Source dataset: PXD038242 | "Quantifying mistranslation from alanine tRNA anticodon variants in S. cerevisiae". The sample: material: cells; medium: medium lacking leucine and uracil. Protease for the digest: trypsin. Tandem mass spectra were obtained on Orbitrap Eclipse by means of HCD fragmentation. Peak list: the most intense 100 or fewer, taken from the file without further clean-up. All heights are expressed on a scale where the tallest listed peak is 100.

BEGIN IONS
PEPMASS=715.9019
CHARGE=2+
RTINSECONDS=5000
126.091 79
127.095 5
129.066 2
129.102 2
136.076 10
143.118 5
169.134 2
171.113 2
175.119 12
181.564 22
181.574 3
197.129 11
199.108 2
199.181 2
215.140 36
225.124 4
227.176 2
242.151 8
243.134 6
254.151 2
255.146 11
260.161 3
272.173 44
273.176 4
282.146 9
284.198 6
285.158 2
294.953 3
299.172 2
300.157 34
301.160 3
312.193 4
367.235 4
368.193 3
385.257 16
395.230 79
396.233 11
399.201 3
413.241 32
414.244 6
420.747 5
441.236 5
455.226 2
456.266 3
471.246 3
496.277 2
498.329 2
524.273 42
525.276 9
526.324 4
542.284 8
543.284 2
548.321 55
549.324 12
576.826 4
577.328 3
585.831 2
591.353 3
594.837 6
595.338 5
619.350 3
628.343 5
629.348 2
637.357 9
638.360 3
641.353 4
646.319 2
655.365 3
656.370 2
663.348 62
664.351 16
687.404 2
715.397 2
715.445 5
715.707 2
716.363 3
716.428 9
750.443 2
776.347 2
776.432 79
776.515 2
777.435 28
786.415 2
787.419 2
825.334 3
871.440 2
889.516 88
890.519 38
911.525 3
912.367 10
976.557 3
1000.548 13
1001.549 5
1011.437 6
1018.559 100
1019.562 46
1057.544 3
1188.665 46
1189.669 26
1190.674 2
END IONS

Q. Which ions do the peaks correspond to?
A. y1 (175.119), y2 (272.173), y3 (385.257), y4 (548.321), y5 (663.348), y6 (776.432), y7 (889.516), y8 (1018.559), y9 (1188.665), y9++ (594.837), b2 (243.134), b3 (413.241), b4 (542.284), b5 (655.365), y2-NH3 (255.146), y5-NH3 (646.319), y8-H2O (1000.548), y9-H2O++ (585.831), b2-H2O (225.124), b3-H2O (395.230), b4-H2O (524.273), b5-H2O (637.357), b6-H2O (750.443), a2 (215.140), internal LL-CO (199.181), internal LL (227.176), internal K(+42.01)E-H2O (282.146), internal IK(+42.01) (284.198), internal K(+42.01)E (300.157), internal ELLD (471.246), internal IK(+42.01)EL (526.324), K(ac)-NH3 immonium (126.091), Y immonium (136.076), K(ac) immonium (143.118), K(ac)-NH3 immonium iso1 (127.095), y2 iso1 (273.176), internal K(+42.01)E iso1 (301.160), b3-H2O iso1 (396.233), b3 iso1 (414.244), b4-H2O iso1 (525.276), b4 iso1 (543.284), y4 iso1 (549.324), y9++ iso1 (595.338), b5-H2O iso1 (638.360), b5 iso1 (656.370), y5 iso1 (664.351), y6 iso1 (777.435), y7 iso1 (890.519), y8-H2O iso1 (1001.549), y8 iso1 (1019.562), y9 iso1 (1189.669), y9 iso2 (1190.674)

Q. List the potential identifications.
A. EIK(+42.01)ELLDYLPR, 99%

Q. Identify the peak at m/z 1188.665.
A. m/z 1188.665 is identified as y9, representing the last 9 residues (KELLDYLPR), charge 1+.